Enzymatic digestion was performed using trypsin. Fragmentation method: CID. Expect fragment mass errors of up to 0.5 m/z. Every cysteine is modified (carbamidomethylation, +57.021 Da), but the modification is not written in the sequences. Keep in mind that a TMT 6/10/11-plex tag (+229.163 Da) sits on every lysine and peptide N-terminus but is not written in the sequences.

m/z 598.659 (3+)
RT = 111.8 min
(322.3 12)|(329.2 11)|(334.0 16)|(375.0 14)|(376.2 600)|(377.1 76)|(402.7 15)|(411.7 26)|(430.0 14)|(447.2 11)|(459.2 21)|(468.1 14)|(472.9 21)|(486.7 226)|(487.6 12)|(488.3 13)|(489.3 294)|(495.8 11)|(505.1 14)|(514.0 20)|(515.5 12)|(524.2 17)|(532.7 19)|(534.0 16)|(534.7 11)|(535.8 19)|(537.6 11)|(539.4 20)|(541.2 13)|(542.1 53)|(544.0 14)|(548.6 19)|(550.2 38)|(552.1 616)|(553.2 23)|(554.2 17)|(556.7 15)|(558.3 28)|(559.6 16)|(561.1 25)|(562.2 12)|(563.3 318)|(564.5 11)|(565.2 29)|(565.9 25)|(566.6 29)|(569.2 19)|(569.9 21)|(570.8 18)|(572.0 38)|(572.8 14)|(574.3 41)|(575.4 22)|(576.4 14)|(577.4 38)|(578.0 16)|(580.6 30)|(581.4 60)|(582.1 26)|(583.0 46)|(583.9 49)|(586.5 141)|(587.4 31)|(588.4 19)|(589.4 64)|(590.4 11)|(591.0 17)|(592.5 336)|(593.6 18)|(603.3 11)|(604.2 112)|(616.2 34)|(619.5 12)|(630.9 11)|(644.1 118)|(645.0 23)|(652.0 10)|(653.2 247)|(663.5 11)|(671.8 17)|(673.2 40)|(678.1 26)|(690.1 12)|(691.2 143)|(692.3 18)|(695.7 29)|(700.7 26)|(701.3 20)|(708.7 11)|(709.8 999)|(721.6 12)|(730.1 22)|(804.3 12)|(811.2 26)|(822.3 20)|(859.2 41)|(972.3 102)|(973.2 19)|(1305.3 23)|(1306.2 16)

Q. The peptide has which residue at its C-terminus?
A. Lysine (K)

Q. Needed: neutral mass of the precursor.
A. Mass (neutral) 1792.955 Da, computed as (m/z − 1.00728) × 3.

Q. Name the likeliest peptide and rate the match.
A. {"EELEELMSDIK": "99%"}

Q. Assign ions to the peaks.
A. 376.2 [y1], 489.3 [y2], 604.2 [y3], 691.2 [y4], 822.3 [y5], 411.7 [y5++], 730.1 [b4], 859.2 [b5], 972.3 [b6], 486.7 [b6++], 552.1 [b7++], 1305.3 [b9], 653.2 [b9++], 709.8 [b10++], 673.2 [y4-H2O], 459.2 [y6-H2O++], 586.5 [b8-H2O++], 644.1 [b9-H2O++], 700.7 [b10-H2O++], 592.5 [prec-H2O+++], 377.1 [y1 M+1], 692.3 [y4 M+1], 973.2 [b6 M+1], 1306.2 [b9 M+1]

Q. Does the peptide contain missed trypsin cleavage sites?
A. Missed sites: 0.

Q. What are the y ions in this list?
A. y1, y2, y3, y4 and y5.